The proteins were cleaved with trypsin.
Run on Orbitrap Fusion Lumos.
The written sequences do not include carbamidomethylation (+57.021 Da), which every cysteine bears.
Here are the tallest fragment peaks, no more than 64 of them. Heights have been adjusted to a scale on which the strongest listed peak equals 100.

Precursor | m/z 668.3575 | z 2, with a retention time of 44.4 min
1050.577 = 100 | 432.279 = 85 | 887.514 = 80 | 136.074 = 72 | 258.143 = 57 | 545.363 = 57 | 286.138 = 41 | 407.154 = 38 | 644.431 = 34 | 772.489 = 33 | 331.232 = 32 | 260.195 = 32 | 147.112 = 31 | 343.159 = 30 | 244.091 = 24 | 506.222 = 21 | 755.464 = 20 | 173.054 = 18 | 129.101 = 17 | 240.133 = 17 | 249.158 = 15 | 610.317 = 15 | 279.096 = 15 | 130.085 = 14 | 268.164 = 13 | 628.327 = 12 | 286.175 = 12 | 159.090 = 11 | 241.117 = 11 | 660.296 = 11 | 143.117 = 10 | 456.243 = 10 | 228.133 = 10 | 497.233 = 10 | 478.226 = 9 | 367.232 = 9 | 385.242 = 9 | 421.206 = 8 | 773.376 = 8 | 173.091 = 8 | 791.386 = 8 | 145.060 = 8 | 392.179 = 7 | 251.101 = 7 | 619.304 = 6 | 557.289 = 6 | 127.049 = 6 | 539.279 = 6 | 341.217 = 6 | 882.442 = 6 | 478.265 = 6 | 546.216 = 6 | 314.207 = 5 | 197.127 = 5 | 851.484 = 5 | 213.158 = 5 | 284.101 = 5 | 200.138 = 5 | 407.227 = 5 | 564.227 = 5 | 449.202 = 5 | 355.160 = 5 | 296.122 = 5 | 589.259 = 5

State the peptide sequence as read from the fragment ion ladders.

The precursor at m/z 668.3575, charge 2+, has a neutral mass of 1334.700 Da.

Stepping through the y ions from the C-terminus, beginning from water plus a proton (19.018):
y1 147.112: +128.094 = K
y2 260.195: +113.083 = L/I
y3 331.232: +71.037 = A
y4 432.279: +101.047 = T
y5 545.363: +113.084 = L/I
y6 644.431: +99.068 = V
y7 772.489: +128.058 = Q
y8 887.514: +115.025 = D
y9 1050.577: +163.063 = Y
What remains between the final y ion and the whole peptide (MH+)? 285.13 = possibly E + R, or V + W (order not shown)

b ions, from the N-terminus, starting at a proton (1.007):
b2 173.054: +172.047 = possibly D + G (order not shown)
b3 286.138: +113.084 = L/I
b4 449.202: +163.064 = Y
b5 564.227: +115.025 = D

What the steps support is (172.047 Da)LYDQVLTALK; they leave the rest open. L stands for leucine or isoleucine, which have the same mass.

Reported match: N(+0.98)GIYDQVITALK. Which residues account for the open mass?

Gap 172.047 -> N(+0.98)G (172.048)
The whole peptide comes to 1334.708 Da, against 1334.700 measured.

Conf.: secure, 98%
Fragment ions:
* 129.101 = y1-H2O
* 130.085 = y1-NH3
* 136.074 = imm(Y)
* 145.060 = a2
* 147.112 = y1
* 173.054 = b2
* 173.091 = int TA
* 200.138 = int QV-CO
* 213.158 = int VI
* 228.133 = int QV
* 244.091 = int DQ
* 251.101 = int YD-CO
* 258.143 = a3
* 260.195 = y2
* 268.164 = int ITA-H2O
* 279.096 = int YD
* 286.138 = b3
* 286.175 = int ITA
* 314.207 = y3-NH3
* 331.232 = y3
* 341.217 = int QVI
* 343.159 = int DQV
* 385.242 = int VITA
* 392.179 = int IYD
* 407.154 = int YDQ
* 421.206 = a4
* 432.279 = y4
* 449.202 = b4
* 456.243 = int DQVI
* 506.222 = int YDQV
* 545.363 = y5
* 546.216 = b5-H2O
* 564.227 = b5
* 644.431 = y6
* 755.464 = y7-NH3
* 772.489 = y7
* 887.514 = y8
* 1050.577 = y9